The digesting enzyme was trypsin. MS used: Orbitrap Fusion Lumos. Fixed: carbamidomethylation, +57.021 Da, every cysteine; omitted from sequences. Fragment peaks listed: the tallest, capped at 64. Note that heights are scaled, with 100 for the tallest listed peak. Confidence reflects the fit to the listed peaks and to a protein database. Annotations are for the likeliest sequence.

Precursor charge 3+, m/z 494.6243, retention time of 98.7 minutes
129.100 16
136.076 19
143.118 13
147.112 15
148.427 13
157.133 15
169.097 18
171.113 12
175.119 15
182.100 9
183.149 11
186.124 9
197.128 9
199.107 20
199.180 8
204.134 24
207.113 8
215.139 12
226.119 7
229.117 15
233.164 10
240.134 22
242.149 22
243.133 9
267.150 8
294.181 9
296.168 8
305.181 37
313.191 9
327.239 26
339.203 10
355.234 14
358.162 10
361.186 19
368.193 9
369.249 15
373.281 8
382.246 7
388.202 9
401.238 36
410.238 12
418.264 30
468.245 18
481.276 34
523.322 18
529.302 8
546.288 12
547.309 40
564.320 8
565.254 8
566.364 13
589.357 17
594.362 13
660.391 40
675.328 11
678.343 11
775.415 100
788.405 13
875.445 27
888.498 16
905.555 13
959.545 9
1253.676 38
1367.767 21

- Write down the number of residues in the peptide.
  15 residues in total.

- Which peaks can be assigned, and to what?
  y(1) (147.112); y(2) (204.134); y(3) (305.181); y(4) (418.264); y(5) (547.309); y(6) (660.391); y(7) (775.415); y(8) (888.498); y(9) (959.545); y(11)^2+ (564.320); b(3) (242.149); b(4) (355.234); b(6) (523.322); b(7) (594.362); y(2)-18 (186.124); y(4)-17 (401.238); y(5)-18 (529.302); a(2) (157.133); a(4) (327.239); a(7) (566.364); int. GI-28 (143.118); int. PA (169.097); int. GI (171.113); int. LT-18 (197.128); int. LT (215.139); int. LD (229.117); int. PAA (240.134); int. LE (243.133); int. AGIP (339.203); int. DLE (358.162); int. PAALD (468.245)

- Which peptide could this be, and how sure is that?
  LAGIPAALDLELTGK, very strong, 99%

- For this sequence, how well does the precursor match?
  The m/z calculates to 494.6240, so the error is +0.7 ppm.